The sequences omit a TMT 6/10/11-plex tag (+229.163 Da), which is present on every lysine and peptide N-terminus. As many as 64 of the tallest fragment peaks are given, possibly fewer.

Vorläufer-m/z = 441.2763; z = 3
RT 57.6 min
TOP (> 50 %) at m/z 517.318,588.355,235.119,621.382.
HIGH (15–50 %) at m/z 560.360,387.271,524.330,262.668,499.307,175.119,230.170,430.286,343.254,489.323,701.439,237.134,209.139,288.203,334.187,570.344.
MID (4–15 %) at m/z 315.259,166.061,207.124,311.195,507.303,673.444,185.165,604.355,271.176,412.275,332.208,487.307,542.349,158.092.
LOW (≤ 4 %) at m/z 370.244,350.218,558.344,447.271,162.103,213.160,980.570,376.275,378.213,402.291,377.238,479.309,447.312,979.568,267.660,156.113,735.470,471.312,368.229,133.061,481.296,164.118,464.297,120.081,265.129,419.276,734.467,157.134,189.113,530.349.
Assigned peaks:
m/z 158.09: y1-NH3
m/z 175.12: y1
m/z 185.17: internal-VI-CO
m/z 207.12: internal-PH-CO
m/z 209.14: internal-HV-CO
m/z 213.16: internal-VI
m/z 230.17: whole tag
m/z 235.12: internal-PH
m/z 237.13: internal-HV
m/z 262.67: y4²⁺
m/z 271.18: y2-NH3
m/z 288.20: y2
m/z 311.20: y5²⁺
m/z 315.26: a1
m/z 334.19: internal-PHV
m/z 343.25: b1
m/z 350.22: internal-HVI
m/z 370.24: y3-NH3
m/z 387.27: y3
m/z 402.29: a2
m/z 412.28: b2-H2O
m/z 430.29: b2
m/z 447.27: internal-LPHV
m/z 489.32: a3
m/z 499.31: b3-H2O
m/z 507.30: y4-NH3
m/z 517.32: b3
m/z 524.33: y4
m/z 560.36: a4
m/z 570.34: b4-H2O
m/z 588.36: b4
m/z 604.36: y5-NH3
m/z 621.38: y5
m/z 673.44: a5
m/z 701.44: b5
m/z 734.47: y6
m/z 979.57: y9
Hits:
1. ISSALPHVIR 99%
Mods: only the fixed ones | Share of listed intensity explained: 92% | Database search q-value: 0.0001

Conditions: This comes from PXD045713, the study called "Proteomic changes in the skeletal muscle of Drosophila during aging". The sample derives from Drosophila melanogaster. Experimental condition: run type: fraction series; strain: w1118; material: thorax (skeletal muscle), male; mixed conditions: age 1 week and 8 weeks; fraction: 6. The digesting enzyme was trypsin. The measurements used Orbitrap Fusion as the mass spectrometer and HCD for fragmentation.